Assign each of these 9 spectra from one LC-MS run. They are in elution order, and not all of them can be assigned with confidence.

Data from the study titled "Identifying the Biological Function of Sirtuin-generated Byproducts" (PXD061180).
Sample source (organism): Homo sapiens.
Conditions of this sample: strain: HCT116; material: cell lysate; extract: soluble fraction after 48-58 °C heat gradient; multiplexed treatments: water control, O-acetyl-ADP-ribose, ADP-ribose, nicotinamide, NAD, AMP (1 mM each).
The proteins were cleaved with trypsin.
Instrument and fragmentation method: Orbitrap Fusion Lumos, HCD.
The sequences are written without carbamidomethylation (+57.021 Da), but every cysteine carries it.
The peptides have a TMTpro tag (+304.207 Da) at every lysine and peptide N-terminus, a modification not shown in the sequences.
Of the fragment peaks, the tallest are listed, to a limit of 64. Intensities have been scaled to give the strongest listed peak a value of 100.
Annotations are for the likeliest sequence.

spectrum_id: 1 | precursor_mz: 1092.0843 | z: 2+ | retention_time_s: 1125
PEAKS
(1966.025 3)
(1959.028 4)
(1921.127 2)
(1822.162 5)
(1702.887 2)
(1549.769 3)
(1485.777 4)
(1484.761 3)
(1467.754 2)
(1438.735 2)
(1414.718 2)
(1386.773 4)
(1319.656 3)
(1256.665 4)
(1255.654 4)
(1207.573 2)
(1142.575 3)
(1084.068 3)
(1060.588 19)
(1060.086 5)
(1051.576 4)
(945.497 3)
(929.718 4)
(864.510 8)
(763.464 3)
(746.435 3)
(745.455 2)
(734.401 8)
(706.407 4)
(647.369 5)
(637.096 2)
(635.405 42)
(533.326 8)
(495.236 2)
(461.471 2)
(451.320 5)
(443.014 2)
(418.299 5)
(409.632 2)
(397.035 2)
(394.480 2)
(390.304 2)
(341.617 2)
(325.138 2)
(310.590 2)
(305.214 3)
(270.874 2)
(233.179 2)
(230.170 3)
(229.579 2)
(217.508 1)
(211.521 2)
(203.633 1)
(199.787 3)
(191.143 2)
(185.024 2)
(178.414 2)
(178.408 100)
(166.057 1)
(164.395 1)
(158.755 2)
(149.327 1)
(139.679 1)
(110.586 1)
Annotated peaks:
451.320 → y1 +K
635.405 → y3 +PS
763.464 → y4 +Q
864.510 → y5 +T
418.299 → b1 +L
533.326 → b2 +D
647.369 → b3 +N
734.401 → b4 +S
945.497 → b6 +PN
1319.656 → b9 +M[Oxidation]NI
745.455 → y4-H2O
746.435 → y4-NH3
1142.575 → b8-CH4SO
1255.654 → b9-CH4SO
1484.761 → b11-CH4SO
390.304 → a1
706.407 → a4
1060.086 → parent-CH4SO++
305.214 → whole tag
1256.665 → b9-CH4SO 13C
1485.777 → b11-CH4SO 13C
Shortlist: {"LDNSPNM[Oxidation]NITQPSK": 0.99}
Chemical formula: C80[13C]14H157N21[15N]4O31S | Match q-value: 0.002 | Precursor neutral mass: 2182.154 Da

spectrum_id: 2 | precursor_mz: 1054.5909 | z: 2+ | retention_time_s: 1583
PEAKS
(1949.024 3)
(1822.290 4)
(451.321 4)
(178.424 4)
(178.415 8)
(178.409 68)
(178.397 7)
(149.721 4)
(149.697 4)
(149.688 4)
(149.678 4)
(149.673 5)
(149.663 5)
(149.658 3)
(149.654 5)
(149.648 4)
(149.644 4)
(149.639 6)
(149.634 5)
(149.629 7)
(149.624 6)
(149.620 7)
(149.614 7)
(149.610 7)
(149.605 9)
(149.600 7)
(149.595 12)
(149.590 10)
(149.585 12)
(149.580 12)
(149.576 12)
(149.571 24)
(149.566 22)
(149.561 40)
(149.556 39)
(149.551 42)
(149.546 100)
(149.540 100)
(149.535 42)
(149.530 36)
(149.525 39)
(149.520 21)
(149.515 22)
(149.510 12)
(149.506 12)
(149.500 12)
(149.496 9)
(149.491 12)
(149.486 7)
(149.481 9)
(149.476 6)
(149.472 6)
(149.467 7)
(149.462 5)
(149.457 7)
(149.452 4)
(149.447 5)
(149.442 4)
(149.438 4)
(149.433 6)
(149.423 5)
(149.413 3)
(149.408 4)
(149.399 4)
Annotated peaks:
451.321 → y1 +K
Shortlist: {"AVQNQWQLQQEK": 0.60}
Precursor neutral mass: 2107.167 Da

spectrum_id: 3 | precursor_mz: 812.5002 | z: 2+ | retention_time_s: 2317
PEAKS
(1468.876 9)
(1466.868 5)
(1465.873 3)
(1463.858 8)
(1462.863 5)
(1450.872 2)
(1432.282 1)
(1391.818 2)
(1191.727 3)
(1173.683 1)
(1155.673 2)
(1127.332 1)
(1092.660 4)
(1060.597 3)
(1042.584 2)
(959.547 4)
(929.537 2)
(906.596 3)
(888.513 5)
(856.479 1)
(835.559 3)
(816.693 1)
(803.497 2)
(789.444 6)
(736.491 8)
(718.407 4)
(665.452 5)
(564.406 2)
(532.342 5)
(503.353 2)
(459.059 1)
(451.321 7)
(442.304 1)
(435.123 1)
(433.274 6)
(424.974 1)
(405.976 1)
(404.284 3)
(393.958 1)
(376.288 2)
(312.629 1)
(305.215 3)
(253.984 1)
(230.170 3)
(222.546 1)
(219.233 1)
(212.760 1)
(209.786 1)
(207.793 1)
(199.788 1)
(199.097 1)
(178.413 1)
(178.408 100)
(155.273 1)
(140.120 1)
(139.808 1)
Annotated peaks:
451.321 → y1 +K
564.406 → y2 +L
665.452 → y3 +T
736.491 → y4 +A
835.559 → y5 +V
906.596 → y6 +A
1092.660 → y8 +GE
1191.727 → y9 +V
433.274 → b1 +Q
532.342 → b2 +V
718.407 → b4 +GE
789.444 → b5 +A
888.513 → b6 +V
959.547 → b7 +A
1060.597 → b8 +T
1173.683 → b9 +L
1042.584 → b8-H2O
1155.673 → b9-H2O
803.497 → parent-H2O++
305.215 → whole tag
Shortlist: {"QVGEAVATLK": 0.99}
Chemical formula: C60[13C]14H128N14[15N]4O21 | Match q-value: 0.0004 | Precursor neutral mass: 1622.986 Da

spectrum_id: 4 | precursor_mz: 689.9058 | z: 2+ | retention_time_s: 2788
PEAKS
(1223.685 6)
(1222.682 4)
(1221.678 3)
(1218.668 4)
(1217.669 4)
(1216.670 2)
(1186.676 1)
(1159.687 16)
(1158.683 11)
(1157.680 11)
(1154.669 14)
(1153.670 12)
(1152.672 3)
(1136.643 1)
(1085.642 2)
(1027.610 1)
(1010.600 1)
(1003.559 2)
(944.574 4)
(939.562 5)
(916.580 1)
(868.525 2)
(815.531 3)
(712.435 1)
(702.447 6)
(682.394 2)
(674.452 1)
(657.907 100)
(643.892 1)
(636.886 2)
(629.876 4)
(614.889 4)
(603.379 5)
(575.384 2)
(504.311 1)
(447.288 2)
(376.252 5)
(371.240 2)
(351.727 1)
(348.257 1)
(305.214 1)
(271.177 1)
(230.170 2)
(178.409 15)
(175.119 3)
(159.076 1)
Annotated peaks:
175.119 → y1 +R
1003.559 → y9
376.252 → b1 +A
447.288 → b2 +A
504.311 → b3 +G
603.379 → b4 +V
702.447 → b5 +V
815.531 → b6 +L
944.574 → b7 +E
271.177 → y2-NH3
371.240 → y3-CH4SO
712.435 → y6-CH4SO
868.525 → y8-CH4SO
939.562 → y9-CH4SO
1027.610 → b8-CH4SO
1186.676 → b9-H2O
348.257 → a1
575.384 → a4
674.452 → a5
916.580 → a7
657.907 → parent-CH4SO++
305.214 → whole tag
Shortlist: {"AAGVVLEM[Oxidation]IR": 0.90}
Chemical formula: C54[13C]7H108N14[15N]2O17S | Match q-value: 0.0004 | Precursor neutral mass: 1377.797 Da

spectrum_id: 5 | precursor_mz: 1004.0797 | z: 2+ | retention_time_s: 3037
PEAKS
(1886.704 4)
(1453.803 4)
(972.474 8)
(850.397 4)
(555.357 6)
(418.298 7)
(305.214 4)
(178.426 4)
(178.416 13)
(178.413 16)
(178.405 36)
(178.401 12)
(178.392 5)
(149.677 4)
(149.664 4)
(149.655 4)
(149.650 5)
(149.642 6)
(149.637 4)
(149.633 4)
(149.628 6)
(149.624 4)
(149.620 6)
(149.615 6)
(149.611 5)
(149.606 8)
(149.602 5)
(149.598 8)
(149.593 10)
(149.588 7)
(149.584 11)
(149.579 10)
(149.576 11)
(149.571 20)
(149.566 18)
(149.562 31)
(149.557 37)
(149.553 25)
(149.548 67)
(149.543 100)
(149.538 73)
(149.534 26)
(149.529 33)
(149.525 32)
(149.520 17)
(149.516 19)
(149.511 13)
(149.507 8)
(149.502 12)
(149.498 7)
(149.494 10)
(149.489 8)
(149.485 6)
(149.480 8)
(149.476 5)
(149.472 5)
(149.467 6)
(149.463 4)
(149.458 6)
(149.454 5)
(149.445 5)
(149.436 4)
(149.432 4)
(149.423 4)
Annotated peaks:
418.298 → b1 +I
555.357 → b2 +H
305.214 → whole tag
Shortlist: {"IHFIEAQDLQGK": 0.60}
Precursor neutral mass: 2006.145 Da

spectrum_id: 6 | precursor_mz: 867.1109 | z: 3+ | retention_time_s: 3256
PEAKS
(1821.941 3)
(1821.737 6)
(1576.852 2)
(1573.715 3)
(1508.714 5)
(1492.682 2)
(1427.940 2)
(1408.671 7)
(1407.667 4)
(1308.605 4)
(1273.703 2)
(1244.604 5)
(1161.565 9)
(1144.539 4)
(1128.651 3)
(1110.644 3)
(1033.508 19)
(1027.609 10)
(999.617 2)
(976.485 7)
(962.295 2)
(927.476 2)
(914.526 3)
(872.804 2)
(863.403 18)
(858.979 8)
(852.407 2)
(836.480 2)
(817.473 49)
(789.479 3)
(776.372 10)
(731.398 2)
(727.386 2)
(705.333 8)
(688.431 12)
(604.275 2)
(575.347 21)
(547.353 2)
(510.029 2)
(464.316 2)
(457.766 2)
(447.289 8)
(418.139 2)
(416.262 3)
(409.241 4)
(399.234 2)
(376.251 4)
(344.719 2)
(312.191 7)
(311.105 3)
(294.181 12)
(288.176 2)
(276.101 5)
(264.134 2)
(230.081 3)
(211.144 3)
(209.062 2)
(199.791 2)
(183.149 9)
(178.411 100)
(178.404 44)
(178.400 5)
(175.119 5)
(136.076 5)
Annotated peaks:
175.119 → y1 +R
416.262 → y3 +QI
705.333 → y5 +CE
776.372 → y6 +A
863.403 → y7 +S
976.485 → y8 +L
1033.508 → y9 +G
1161.565 → y10 +Q
1308.605 → y11 +M[Oxidation]
376.251 → b1 +A
447.289 → b2 +A
575.347 → b3 +Q
688.431 → b4 +L
817.473 → b5 +E
914.526 → b6 +P
1027.609 → b7 +I
1128.651 → b8 +T
399.234 → y3-NH3
1144.539 → y10-NH3
1244.604 → y11-CH4SO
1407.667 → y12-CH4SO
1508.714 → y13-CH4SO
1110.644 → b8-H2O
1273.703 → b9-H2O
547.353 → a3
789.479 → a5
999.617 → a7
183.149 → int(PI-CO)
211.144 → int(PI)
276.101 → int(M[Oxidation]Q)
294.181 → int(PIT-H2O)
311.105 → int(YM[Oxidation])
312.191 → int(PIT)
418.139 → int(CEQ)
136.076 → imm. Y
Shortlist: {"AAQLEPITYM[Oxidation]QGLSACEQIR": 0.99}
Chemical formula: C105[13C]7H184N28[15N]2O36S2 | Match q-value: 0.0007 | Precursor neutral mass: 2598.311 Da

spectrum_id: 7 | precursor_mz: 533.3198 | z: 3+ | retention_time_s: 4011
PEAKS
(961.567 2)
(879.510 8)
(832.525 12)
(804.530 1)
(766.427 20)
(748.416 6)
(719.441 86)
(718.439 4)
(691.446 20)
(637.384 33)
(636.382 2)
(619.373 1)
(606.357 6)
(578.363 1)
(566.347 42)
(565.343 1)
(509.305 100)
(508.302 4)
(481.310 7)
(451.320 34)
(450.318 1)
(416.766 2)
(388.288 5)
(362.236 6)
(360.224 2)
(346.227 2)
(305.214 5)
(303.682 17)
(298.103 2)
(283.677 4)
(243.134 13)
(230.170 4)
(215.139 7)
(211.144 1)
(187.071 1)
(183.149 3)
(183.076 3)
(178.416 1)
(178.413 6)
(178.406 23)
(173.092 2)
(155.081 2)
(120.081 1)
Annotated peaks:
451.320 → y1 +K
566.347 → y2 +D
283.677 → y2++
637.384 → y3 +A
766.427 → y4 +E
879.510 → y5 +L
362.236 → b1 +G
509.305 → b2 +F
606.357 → b3 +P
719.441 → b4 +I
832.525 → b5 +L
961.567 → b6 +E
619.373 → y3-H2O
748.416 → y4-H2O
481.310 → a2
578.363 → a3
691.446 → a4
804.530 → a5
183.149 → int(PI-CO)
187.071 → int(AD)
211.144 → int(PI)
215.139 → int(LE-CO)
243.134 → int(LE)
120.081 → imm. F
305.214 → whole tag
Shortlist: {"GFPILEADK": 0.99}
Chemical formula: C62[13C]14H122N12[15N]4O20 | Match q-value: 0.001 | Precursor neutral mass: 1596.938 Da

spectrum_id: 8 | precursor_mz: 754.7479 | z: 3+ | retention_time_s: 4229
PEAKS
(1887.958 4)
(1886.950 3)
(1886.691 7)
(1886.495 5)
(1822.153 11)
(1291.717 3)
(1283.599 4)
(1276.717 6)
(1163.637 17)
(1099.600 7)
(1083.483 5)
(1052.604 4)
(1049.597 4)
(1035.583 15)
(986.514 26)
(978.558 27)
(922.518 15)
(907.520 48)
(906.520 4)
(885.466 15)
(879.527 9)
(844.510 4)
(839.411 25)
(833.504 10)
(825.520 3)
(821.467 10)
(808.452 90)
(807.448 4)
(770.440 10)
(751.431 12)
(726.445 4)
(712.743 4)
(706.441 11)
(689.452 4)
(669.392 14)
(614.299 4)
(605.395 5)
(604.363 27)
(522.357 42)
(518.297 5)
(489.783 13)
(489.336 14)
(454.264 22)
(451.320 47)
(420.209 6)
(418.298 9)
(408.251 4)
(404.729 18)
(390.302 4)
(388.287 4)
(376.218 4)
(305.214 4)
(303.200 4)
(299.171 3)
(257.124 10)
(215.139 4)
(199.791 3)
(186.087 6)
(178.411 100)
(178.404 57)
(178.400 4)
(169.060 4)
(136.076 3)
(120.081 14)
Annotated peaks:
451.320 → y1 +K
522.357 → y2 +A
669.392 → y3 +M[Oxidation]
770.440 → y4 +T
885.466 → y5 +D
986.514 → y6 +T
1099.600 → y7 +L
418.298 → b1 +L
489.336 → b2 +A
604.363 → b3 +D
751.431 → b4 +F
808.452 → b5 +G
907.520 → b6 +V
978.558 → b7 +A
1035.583 → b8 +G
1163.637 → b9 +Q
1276.717 → b10 +L
605.395 → y3-CH4SO
706.441 → y4-CH4SO
821.467 → y5-CH4SO
922.518 → y6-CH4SO
1291.717 → y10-CH4SO
390.302 → a1
879.527 → a6
186.087 → int(GQ)
215.139 → int(LT)
257.124 → int(AGQ)
299.171 → int(GQL)
120.081 → imm. F
305.214 → whole tag
Shortlist: {"LADFGVAGQLTDTM[Oxidation]AK": 0.99}
Chemical formula: C87[13C]14H166N20[15N]4O31S | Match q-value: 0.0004 | Precursor neutral mass: 2261.222 Da

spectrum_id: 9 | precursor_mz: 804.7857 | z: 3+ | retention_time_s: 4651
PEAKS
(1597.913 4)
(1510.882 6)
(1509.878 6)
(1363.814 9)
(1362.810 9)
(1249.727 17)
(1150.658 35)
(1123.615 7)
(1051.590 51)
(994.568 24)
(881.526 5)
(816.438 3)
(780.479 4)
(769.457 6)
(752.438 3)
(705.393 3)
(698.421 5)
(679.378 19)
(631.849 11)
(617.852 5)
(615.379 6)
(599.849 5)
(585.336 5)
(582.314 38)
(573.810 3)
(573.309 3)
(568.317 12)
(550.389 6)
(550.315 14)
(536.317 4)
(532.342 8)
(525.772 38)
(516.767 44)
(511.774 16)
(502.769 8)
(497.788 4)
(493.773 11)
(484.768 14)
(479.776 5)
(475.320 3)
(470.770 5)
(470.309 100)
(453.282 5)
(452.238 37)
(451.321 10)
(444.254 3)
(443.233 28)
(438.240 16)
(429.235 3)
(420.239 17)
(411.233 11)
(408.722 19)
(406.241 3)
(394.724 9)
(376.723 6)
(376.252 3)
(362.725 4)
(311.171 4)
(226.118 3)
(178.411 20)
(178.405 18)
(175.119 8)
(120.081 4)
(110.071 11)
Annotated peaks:
175.119 → y1 +R
470.309 → y4 +PVV
585.336 → y5 +D
698.421 → y6 +L
769.457 → y7 +A
994.568 → y9 +PQ
497.788 → y9++
1051.590 → y10 +G
1150.658 → y11 +V
1249.727 → y12 +V
1362.810 → y13 +L
1509.878 → y14 +F
376.252 → b1 +A
475.320 → b2 +V
532.342 → b3 +G
679.378 → b4 +M[Oxidation]
816.438 → b5 +H
408.722 → b5++
452.238 → b6++ +S
525.772 → b7++ +F
582.314 → b8++ +L
631.849 → b9++ +V
453.282 → y4-NH3
752.438 → y7-NH3
376.723 → y7-NH3++
615.379 → b4-CH4SO
443.233 → b6-H2O++
516.767 → b7-H2O++
573.309 → b8-H2O++
226.118 → int(PQ)
110.071 → imm. H
120.081 → imm. F
573.810 → b8-H2O++ 13C
1363.814 → y13 13C
1510.882 → y14 13C
Shortlist: {"AVGM[Oxidation]HSFLVVGPQALDPVVR": 0.99}
Chemical formula: C103[13C]7H179N27[15N]2O29S | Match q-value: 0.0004 | Precursor neutral mass: 2411.335 Da